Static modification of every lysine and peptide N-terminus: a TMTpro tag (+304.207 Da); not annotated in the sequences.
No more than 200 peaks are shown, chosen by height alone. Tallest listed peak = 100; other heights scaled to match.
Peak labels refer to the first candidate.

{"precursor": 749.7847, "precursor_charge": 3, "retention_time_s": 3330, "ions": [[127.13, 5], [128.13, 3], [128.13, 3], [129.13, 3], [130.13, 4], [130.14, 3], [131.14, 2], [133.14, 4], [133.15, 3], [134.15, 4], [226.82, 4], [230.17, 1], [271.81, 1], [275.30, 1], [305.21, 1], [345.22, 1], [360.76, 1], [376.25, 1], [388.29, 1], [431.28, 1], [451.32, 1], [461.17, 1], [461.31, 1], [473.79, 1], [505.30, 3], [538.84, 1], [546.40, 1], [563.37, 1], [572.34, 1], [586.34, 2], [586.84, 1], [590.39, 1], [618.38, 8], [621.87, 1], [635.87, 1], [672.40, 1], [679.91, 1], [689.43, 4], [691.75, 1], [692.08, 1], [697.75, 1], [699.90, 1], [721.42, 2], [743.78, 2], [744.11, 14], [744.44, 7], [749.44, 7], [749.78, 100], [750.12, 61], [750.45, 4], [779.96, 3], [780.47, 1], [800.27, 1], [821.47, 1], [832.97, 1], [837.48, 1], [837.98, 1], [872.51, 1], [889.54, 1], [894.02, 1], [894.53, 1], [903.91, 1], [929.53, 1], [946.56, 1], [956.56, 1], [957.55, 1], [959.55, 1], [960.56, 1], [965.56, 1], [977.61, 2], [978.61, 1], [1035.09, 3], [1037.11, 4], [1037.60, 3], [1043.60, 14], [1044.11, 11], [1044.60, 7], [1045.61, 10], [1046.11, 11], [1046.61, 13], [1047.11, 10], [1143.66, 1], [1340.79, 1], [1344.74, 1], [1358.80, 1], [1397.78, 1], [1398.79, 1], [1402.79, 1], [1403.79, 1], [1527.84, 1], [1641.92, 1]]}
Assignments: 360.76 = y3^2, 977.61 = y6, 538.84 = y7^2, 1358.80 = y10, 679.91 = y10^2, 779.96 = y12^2, 837.48 = y13^2, 894.02 = y14^2, 461.31 = b1, 689.43 = b3, 345.22 = b3^2, 889.54 = b5, 946.56 = b6, 473.79 = b6^2, 1043.60 = b7, 586.34 = b8^2, 635.87 = b9^2, 699.90 = b11^2, 1527.84 = b12, 1037.11 = b14^2, 590.39 = y2-NH3, 1340.79 = y10-H2O, 672.40 = b3-NH3, 872.51 = b5-NH3, 929.53 = b6-NH3, 546.40 = a2, 743.78 = precursor-H2O^3, 744.11 = precursor-NH3^3, 749.78 = precursor^3, 305.21 = whole tag, 127.13 = tag reporter, 128.13 = tag reporter, 128.13 = tag reporter, 129.13 = tag reporter, 130.13 = tag reporter, 130.14 = tag reporter, 131.14 = tag reporter, 133.14 = tag reporter, 133.15 = tag reporter, 134.15 = tag reporter, 586.84 = b8^2 13C, 744.44 = precursor-NH3^3 13C, 750.12 = precursor^3 13C, 750.45 = precursor^3 13C2, 780.47 = y12^2 13C, 837.98 = y13^2 13C, 978.61 = y6 13C, 1037.60 = b14^2 13C, 1044.60 = b7 13C
Candidates, best first:
* RIDTVGPQVGAELKR, 0.99
Molecular formula: C86[13C]14H173N25[15N]4O28; Precursor mass error: -1.5 ppm; Intensity explained: 75%; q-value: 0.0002; Neutral mass: 2246.332 Da; Order not fixed by the main ion series: T4-V5, G10-A11, L13-K14

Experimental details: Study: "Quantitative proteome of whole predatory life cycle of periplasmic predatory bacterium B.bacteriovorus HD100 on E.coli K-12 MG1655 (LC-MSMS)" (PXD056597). Sample: Bdellovibrio bacteriovorus HD100. Experimental condition: strain: HD100 and K-12 MG1655; material: cell pellet; genotype: wild type; medium: Ca/HEPES buffer. The protein sample was treated with trypsin for digestion. Run on Orbitrap Fusion Lumos.